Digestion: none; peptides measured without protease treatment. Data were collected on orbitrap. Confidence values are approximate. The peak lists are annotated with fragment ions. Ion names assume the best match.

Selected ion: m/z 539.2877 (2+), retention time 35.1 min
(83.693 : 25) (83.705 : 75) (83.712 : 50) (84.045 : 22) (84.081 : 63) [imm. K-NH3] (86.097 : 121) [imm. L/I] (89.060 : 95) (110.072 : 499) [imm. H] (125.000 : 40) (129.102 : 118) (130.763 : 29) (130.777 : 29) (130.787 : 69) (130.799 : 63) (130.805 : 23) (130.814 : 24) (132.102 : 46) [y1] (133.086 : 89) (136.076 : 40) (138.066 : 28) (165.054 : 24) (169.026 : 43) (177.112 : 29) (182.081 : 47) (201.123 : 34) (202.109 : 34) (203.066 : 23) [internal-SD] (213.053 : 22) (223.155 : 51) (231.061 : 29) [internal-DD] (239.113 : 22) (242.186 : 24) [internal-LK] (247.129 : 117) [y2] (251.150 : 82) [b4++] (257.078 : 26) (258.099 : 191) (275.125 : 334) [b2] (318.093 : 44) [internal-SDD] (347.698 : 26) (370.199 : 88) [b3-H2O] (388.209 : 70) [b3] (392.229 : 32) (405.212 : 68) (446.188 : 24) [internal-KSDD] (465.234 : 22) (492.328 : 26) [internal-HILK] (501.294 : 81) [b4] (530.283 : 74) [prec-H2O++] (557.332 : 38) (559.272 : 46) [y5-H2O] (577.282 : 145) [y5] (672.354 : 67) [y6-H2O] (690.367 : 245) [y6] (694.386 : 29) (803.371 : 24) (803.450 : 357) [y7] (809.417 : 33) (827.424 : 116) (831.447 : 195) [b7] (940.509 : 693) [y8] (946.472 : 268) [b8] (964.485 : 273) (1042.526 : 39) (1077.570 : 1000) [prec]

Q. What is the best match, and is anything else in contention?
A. HHILKSDDL
Confidence: almost certain, 99%
Close rivals: none close

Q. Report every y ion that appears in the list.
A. y1, y2, y5, y6, y7 and y8.

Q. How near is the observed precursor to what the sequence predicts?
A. By calculation the m/z is 539.2880, which means an error of -0.6 ppm.

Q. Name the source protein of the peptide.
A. Kelch-like protein 6 (KLHL6, Q8WZ60), residues 219 to 227.

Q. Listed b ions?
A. b2, b3, b4, b7 and b8.